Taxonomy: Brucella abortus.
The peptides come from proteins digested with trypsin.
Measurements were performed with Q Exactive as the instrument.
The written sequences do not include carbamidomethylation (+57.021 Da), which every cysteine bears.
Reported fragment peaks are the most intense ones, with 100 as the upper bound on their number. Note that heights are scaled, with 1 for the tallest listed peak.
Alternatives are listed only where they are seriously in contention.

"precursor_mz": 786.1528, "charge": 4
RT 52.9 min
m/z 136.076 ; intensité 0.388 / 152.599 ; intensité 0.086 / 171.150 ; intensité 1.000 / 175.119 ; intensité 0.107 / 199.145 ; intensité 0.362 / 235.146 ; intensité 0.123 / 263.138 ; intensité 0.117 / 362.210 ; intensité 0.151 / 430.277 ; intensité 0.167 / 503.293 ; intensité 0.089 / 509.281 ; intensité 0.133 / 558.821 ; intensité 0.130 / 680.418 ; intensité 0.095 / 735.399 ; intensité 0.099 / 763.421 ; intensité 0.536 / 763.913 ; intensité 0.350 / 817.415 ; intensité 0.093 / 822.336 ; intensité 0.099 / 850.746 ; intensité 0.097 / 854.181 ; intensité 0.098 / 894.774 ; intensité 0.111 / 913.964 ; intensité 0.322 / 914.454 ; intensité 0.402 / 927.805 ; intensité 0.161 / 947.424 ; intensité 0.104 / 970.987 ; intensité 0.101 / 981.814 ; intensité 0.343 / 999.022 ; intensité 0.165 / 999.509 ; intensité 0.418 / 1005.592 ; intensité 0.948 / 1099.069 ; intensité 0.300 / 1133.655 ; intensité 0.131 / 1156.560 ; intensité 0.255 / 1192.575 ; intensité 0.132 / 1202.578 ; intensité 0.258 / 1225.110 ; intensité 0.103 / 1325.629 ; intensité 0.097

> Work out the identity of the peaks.
m/z 175.12: y1
m/z 430.28: y4
m/z 680.42: y6
m/z 1005.59: y9
m/z 503.29: y9++
m/z 1133.66: y10
m/z 763.42: y14++
m/z 509.28: y14+++
m/z 913.96: y17++
m/z 999.02: y19++
m/z 1099.07: y21++
m/z 1225.11: y23++
m/z 850.75: y24+++
m/z 981.81: y27+++
m/z 199.15: b2
m/z 362.21: b3
m/z 1202.58: b11
m/z 558.82: y10-NH3++
m/z 171.15: a2
m/z 235.15: internal VY-CO
m/z 263.14: internal VY
m/z 136.08: immonium Y

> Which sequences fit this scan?
VVYVMTHDSIGLGEDGPTHQPVEHLAALR, 99%

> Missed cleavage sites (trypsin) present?
Zero.

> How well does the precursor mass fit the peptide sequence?
Using the theoretical m/z of 786.1501, one obtains an error of +3.4 ppm.